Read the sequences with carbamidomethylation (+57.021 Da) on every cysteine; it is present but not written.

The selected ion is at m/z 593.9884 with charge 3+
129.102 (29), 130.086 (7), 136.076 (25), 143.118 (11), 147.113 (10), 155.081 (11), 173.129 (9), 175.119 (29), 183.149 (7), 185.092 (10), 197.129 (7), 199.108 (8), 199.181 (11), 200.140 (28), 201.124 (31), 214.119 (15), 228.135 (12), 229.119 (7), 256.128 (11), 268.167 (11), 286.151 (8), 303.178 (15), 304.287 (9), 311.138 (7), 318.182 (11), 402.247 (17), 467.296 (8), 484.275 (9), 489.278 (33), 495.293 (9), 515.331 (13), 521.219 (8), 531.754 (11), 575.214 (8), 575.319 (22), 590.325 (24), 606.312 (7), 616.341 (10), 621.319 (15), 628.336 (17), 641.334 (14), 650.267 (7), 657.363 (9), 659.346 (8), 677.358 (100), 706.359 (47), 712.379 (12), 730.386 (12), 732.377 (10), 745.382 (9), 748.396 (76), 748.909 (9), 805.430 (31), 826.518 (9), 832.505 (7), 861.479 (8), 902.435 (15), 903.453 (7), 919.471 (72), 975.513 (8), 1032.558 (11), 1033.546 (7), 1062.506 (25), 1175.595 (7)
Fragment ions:
175.12  y1+ +R
303.18  y3+ +GA
402.25  y4+ +V
489.28  y5+ +S
590.33  y6+ +T
677.36  y7+ +S
748.40  y8+ +A
861.48  y9+ +I
575.32  b5+
706.36  b6+ +M
805.43  b7+ +V
919.47  b8+ +N
1032.56  b9+ +I
286.15  y3-NH3+
659.35  y7-H2O+
730.39  y8-H2O+
200.14  int(NI-CO)
214.12  int(VN)
228.14  int(NI)
Best hit: KGEFLMVNIASTSVGAR
Probability: 0.99
Error: +4.8 ppm | Explained intensity: 53% | Cleavages seen: 11 of 16 | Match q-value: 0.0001 | Protein match: protein-synthesizing GTPase (TGGT1_235970, A0A125YRD1) | Location: 394-410 | Organism: Toxoplasma gondii | Measured neutral mass: 1778.943 Da | Residues the ladder does not order: K1-L5, G15-A16

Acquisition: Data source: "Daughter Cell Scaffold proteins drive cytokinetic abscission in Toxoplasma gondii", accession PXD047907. The analysed material came from Toxoplasma gondii GT1. The sample: material: tachyzoites. Protease for the digest: trypsin. Instrument = Q Exactive.